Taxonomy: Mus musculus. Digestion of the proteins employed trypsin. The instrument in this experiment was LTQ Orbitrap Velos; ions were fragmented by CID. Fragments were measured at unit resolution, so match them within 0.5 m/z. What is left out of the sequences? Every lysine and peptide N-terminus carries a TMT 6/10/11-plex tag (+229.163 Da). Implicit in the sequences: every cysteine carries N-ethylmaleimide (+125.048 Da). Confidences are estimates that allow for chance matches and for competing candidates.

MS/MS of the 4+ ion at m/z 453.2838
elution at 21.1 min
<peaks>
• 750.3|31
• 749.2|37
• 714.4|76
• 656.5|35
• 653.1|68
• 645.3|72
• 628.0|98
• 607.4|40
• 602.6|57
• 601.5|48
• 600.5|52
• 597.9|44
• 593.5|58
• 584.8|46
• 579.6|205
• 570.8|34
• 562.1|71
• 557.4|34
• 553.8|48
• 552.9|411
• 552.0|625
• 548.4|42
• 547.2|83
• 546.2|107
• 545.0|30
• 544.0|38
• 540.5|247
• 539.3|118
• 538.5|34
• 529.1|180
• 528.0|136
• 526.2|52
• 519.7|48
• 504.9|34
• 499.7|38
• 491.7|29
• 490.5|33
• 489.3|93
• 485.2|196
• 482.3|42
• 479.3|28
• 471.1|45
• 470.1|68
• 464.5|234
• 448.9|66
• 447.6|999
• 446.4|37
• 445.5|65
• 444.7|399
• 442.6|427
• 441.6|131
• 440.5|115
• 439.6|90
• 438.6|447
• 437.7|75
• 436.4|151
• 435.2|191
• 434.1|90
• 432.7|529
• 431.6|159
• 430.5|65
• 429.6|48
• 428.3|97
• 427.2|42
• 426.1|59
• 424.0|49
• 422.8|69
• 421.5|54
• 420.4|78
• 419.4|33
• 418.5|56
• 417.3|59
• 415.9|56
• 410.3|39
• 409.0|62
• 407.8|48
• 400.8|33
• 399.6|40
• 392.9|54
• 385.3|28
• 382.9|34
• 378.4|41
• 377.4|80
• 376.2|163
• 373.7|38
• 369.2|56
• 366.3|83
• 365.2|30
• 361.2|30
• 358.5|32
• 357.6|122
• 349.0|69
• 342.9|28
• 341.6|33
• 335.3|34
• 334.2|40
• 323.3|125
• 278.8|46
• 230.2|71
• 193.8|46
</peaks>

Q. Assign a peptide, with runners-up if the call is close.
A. RLGPTEGRPQLK - almost certain

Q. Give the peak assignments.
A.
442.6 b6^2+
464.5 y6^2+
579.6 y8^2+
529.1 y7^2+
376.2 y1
539.3 b3-NH3
628.0 y9^2+
489.3 y2
714.4 y4
490.5 y2 M+1

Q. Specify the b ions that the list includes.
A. b6.

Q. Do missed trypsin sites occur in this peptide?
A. Number missed: 1, directly after R1.

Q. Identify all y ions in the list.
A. y1, y2, y4, y6, y7, y8 and y9.